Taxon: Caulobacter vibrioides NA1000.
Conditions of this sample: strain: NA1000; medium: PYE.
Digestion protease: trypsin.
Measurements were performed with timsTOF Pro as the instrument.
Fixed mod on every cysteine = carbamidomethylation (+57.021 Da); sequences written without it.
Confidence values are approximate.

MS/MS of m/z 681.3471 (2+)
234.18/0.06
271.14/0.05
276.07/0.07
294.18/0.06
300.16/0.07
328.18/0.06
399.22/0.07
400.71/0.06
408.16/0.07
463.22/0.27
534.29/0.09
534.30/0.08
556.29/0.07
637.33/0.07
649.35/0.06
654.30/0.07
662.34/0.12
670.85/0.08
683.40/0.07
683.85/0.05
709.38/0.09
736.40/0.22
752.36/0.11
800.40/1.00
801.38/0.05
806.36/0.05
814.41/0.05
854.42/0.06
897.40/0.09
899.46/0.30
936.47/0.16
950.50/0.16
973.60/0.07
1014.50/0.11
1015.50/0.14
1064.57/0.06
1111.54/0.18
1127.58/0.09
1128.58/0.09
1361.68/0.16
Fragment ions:
400.71 y6^2+
408.16 internal-PM(+15.99)Y
463.22 b4
736.40 y6-CH4SO
800.40 y6
806.36 b7
899.46 y7
950.50 y8-CH4SO
1014.50 y8
1127.58 y9
1128.58 y9 iso1
1361.68 parent
Possible sequences:
* YALDVPM(+15.99)YFVK 0.99
From protein: Glutamate--cysteine ligase (CCNA_03527, A0A0H3CDJ0) | Protein's organism: Caulobacter vibrioides | Measured neutral mass: 1360.680 Da